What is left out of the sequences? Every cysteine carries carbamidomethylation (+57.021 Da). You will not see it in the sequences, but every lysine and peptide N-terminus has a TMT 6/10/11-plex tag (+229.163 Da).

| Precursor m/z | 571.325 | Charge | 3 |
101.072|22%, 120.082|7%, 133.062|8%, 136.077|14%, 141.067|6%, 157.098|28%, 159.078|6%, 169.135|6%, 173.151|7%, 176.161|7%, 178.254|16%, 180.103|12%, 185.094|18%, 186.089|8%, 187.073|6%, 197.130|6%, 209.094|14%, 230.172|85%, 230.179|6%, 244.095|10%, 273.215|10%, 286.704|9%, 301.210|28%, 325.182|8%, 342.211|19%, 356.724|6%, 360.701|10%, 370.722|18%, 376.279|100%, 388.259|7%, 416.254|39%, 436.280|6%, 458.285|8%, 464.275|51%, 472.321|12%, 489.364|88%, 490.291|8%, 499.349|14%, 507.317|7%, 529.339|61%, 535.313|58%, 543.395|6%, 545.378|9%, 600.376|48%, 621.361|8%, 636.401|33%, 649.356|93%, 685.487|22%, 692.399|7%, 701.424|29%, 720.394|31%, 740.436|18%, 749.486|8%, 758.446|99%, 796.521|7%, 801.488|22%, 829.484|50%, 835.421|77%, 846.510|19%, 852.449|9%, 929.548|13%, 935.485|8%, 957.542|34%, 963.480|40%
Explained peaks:
mz,ion
376.28,y1 +K
489.36,y2 +L
636.40,y3 +M[Oxidation]
749.49,y4 +L
301.21,b1 +A
464.28,b2 +Y
535.31,b3 +A
649.36,b4 +N
720.39,b5 +A
835.42,b6 +D
963.48,b7 +Q
685.49,y4-CH4SO
273.22,a1
436.28,a2
507.32,a3
621.36,a4
692.40,a5
935.49,a7
159.08,internal AD-CO
186.09,internal AN
187.07,internal AD
244.10,internal DQ
101.07,Imm-Q
136.08,Imm-Y
230.17,cleaved tag
Hits:
1. AYANADQLM[Oxidation]LK, 0.99
PTMs: oxidation on M9
Chemical formula: C70[13C]8H128N16[15N]2O22S
Share of listed intensity explained: 53%
Backbone bonds with an ion: 10 of 10
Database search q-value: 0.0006
Precursor neutral mass: 1710.953 Da

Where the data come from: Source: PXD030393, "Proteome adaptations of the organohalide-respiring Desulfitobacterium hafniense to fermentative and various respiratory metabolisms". Biological source: Desulfitobacterium hafniense DCB-2. The sample: strain: DCB-2; material: cells; extract: OFF-Gel peptide fraction; fraction: 06. The protease used was trypsin. Setup: Orbitrap Fusion Lumos, HCD.